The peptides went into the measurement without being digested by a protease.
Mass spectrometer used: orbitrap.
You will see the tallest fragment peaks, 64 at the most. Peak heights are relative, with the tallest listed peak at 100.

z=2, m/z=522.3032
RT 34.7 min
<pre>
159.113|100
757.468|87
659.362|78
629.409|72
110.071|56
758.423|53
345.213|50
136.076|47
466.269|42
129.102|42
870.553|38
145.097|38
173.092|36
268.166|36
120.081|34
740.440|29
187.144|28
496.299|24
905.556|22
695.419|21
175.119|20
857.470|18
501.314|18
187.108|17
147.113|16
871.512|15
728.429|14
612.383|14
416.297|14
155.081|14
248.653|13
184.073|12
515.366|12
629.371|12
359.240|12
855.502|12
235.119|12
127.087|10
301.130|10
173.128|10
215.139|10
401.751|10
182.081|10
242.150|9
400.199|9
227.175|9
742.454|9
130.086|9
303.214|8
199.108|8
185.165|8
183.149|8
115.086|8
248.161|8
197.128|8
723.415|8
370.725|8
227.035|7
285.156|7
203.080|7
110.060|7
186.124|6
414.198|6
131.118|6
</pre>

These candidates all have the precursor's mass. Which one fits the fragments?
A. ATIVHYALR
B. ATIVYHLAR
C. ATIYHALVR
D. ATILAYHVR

B; ATIVYHLAR. Matched ions (b and y): 6 for A, 8 for B, 4 for C and 4 for D.

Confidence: very high, 99%
Identified fragments: 659.36 y5, 110.07 immonium H, 758.42 y6, 136.08 immonium Y, 145.10 a2, 173.09 b2, 268.17 b3-H2O, 496.30 y4, 175.12 y1, 871.51 y7, 155.08 b2-H2O, 248.65 y4++, 359.24 y3, 400.20 internal VYH
Probable co-eluting peptide: ATLQNVLRK, 2+, precursor 521.82. Ions: 147.11 y1, 303.21 y2, 416.30 y3, 515.37 y4, 629.41 y5, 757.47 y6, 870.55 y7